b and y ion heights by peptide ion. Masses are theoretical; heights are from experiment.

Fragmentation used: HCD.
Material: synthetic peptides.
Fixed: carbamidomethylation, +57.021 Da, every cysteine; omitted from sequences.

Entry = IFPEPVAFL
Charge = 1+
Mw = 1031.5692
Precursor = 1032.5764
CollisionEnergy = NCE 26
m/z  intensidade  atribuição
546.329  100.00  y5
772.424  83.01  y7
754.413  27.00  b7
901.482  25.00  b8
683.376  10.00  b6
919.492  8.00  y8
261.160  7.00  b2
487.255  7.00  b4
675.371  5.00  y6
350.207  4.00  y3
358.213  3.00  b3
584.308  2.00  b5

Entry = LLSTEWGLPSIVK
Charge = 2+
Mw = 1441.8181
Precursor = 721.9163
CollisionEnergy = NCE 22
m/z  intensidade  atribuição
899.535  100.00  y8
1216.657  100.00  y11
543.350  95.02  y5
713.456  83.01  y7
227.175  52.00  b2
665.374  49.00  y12++
900.483  43.99  b8
565.316  36.01  y10++
544.298  33.01  b5
1028.578  31.01  y9
730.377  30.00  b6
246.181  26.00  y2
608.832  25.00  y11++
147.113  23.00  y1
1129.625  22.00  y10
314.207  18.01  b3
656.434  18.01  y6
787.398  17.00  b7
1296.720  6.00  b12

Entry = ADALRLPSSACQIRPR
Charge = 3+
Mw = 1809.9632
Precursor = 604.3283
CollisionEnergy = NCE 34
m/z  intensidade  atribuição
586.304  100.00  y10++
642.846  50.00  y11++
175.119  30.01  y1
187.071  20.01  b2
258.108  20.01  b3
272.172  20.01  y2
527.294  20.01  b5
640.378  20.01  b6
982.532  20.01  b10
770.407  10.00  b14++
824.462  10.00  b8
911.495  10.00  b9

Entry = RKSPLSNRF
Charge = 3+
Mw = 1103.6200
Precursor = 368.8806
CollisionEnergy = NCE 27
m/z  intensidade  atribuição
523.262  100.00  y4
235.148  21.00  b4++
636.346  18.99  y5
372.235  12.00  b3
436.230  11.00  y3
285.203  9.00  b2
291.690  9.00  b5++
367.203  9.00  y6++
166.086  5.00  y1
733.399  4.00  y6
186.621  3.00  b3++
469.288  3.00  b4
322.187  1.00  y2
392.227  1.00  b7++
820.431  1.00  y7

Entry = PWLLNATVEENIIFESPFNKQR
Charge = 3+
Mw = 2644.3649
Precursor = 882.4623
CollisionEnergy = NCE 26
m/z  intensidade  atribuição
1068.540  100.00  y18++
1125.082  96.00  y19++
284.139  91.99  b2
1181.624  68.02  y20++
397.223  60.01  b3
976.000  52.00  y16++
876.469  48.00  y7
1011.518  39.99  y17++
1152.580  28.00  y9
875.942  24.00  y14++
1153.589  24.00  b10
925.476  20.00  y15++
510.307  16.00  b4
1005.511  16.00  y8
1265.664  16.00  y10
1274.663  16.00  y21++
695.388  12.00  b6
1267.632  12.00  b11
438.738  8.00  y7++
624.350  8.00  b5
789.437  8.00  y6
175.119  4.00  y1
431.272  4.00  y3
746.899  4.00  y12++
1024.546  4.00  b9
1380.716  4.00  b12

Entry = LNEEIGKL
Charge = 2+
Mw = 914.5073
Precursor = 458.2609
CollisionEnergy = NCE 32
m/z  intensidade  atribuição
228.134  100.00  b2
317.218  95.02  y3
802.430  77.00  y7
132.102  70.02  y1
430.302  54.00  y4
260.197  46.00  y2
688.388  42.99  y6
486.219  26.00  b4
559.345  22.00  y5
784.420  14.00  b7
357.177  12.00  b3
599.304  7.00  b5

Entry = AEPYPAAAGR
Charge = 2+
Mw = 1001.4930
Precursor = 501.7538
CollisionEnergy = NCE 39
m/z  intensidade  atribuição
542.305  100.00  y6
802.421  27.00  y8
271.656  26.00  y6++
445.252  15.00  y5
374.215  12.00  y4
705.368  9.00  y7
201.087  8.00  b2
175.119  5.00  y1
303.178  3.00  y3
232.140  2.00  y2
353.188  2.00  y7++
298.140  1.00  b3

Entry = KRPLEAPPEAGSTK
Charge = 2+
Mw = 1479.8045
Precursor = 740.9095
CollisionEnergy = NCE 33
m/z  intensidade  atribuição
786.399  100.00  y8
695.420  77.39  b6
463.251  76.17  y5
1196.616  75.00  y12
285.203  71.44  b2
1018.568  69.04  b9
248.160  64.31  y2
624.383  45.24  b5
676.862  42.85  y13++
392.214  41.67  y4
147.113  39.28  y1
667.857  29.76  b13++
857.436  29.76  y9
1089.605  29.76  b10
335.193  28.56  y3
1146.627  28.56  b11
617.333  22.62  b12++
689.346  20.24  y7
573.817  19.04  b11++
1233.659  19.04  b12
509.788  16.66  b9++
545.306  16.66  b10++
396.740  15.48  b7++
792.473  15.48  b7
1352.717  14.28  y13
1334.706  9.52  b13
986.479  8.33  y10
495.340  5.95  b4
592.294  4.76  y6
598.812  4.76  y12++
889.525  3.57  b8

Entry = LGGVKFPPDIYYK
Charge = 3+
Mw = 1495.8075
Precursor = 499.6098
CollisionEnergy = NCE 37
m/z  intensidade  atribuição
895.456  100.00  y7
798.403  54.98  y6
310.176  52.00  y2
147.113  38.99  y1
586.324  37.01  y4
473.239  35.01  y3
602.366  34.01  b6
171.113  22.00  b2
1042.524  18.01  y8
448.232  16.00  y7++
228.134  15.00  b3
701.350  14.00  y5
911.499  13.00  b9
327.203  8.00  b4
399.705  7.00  y6++
455.298  5.00  b5
699.419  4.00  b7
635.348  3.00  y10++
692.369  3.00  y12++
1170.619  3.00  y9
350.213  1.00  b7++

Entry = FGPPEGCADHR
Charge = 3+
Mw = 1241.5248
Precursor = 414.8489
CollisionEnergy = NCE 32
m/z  intensidade  atribuição
312.178  100.00  y2
471.198  47.00  y8++
941.389  40.99  y8
715.294  36.01  y6
844.337  24.00  y7
175.119  17.00  y1
205.097  12.00  b2
519.725  12.00  y9++
427.205  9.00  y3
498.242  7.00  y4
422.672  5.00  y7++
658.273  5.00  y5
358.151  3.00  y6++
399.203  3.00  b4
156.593  2.00  y2++
214.106  1.00  y3++
329.640  1.00  y5++